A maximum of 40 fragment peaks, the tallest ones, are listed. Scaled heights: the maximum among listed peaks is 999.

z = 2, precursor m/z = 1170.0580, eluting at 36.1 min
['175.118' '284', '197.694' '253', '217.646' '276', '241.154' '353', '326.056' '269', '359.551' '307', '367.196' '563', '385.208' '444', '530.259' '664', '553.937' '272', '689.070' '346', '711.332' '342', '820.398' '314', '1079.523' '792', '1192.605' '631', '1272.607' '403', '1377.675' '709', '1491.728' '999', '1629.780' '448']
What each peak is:
175.118: y1+ +R
1079.523: y10+
1192.605: y11+ +L
1377.675: y13+ +AN
1491.728: y14+ +N
241.154: b2+ +(+26.02)-LT
385.208: b4+ +GS
711.332: b6+ +YY
820.398: y7-NH3+
367.196: b4-H2O+
530.259: b5-H2O+
Best candidate: (+26.02)-LTGSYYHNANLGNANIYSANR, probability 40% or other, probability 60%
Precursor neutral mass: 2338.101 Da

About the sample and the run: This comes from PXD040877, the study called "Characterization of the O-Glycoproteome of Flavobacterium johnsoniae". Source species: Flavobacterium johnsoniae UW101. Digestion enzyme: trypsin. Instrument for these spectra: Orbitrap Fusion Lumos.